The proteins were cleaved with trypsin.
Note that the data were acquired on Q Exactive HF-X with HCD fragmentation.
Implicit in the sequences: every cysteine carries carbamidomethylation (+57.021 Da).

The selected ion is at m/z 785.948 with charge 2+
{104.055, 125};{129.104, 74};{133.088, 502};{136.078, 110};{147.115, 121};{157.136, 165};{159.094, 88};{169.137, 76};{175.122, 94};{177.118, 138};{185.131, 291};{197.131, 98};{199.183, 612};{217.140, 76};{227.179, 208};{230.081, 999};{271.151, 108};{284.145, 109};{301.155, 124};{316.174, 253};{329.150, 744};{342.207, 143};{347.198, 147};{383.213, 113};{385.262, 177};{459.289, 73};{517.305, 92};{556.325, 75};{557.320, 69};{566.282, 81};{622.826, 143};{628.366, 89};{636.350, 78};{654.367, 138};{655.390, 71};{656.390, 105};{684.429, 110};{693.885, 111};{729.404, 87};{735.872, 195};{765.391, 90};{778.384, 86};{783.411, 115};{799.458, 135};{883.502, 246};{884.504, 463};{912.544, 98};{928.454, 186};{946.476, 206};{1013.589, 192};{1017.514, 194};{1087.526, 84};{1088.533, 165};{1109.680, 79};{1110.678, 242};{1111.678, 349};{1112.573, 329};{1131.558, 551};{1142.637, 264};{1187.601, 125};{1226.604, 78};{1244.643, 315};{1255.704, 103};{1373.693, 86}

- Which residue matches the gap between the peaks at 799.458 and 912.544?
  With a residue mass of 113.084, leucine or isoleucine (L/I) matches the gap of 113.086.

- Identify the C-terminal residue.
  Arginine (R).

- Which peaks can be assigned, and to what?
  b2 at 185.13 | y10 at 1142.64 | b3 at 316.17 | y9 at 1013.59 | y3 at 385.26 | a2 at 157.14 | y7 at 799.46 | imm(M) at 104.06 | y12 2+ at 693.89 | y6 at 684.43 | y8 at 912.54 | y1 at 175.12 | y11 2+ at 628.37 | y13 2+ at 729.40

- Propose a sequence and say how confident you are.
  LAMIETLDNGKPIR (0.99)
Probably co-isolated: DNVINAYEHAVAEK, charge 2, m/z 786.90; its peaks: y1 at 147.12 | b2 at 230.08 | b3 at 329.15 | y3 at 347.20 | y5 at 517.31 | y6 at 654.37 | y7 at 783.41 | y8 at 946.48 | y9 at 1017.51 | y10 at 1131.56 | b11 at 1226.60 | y11 at 1244.64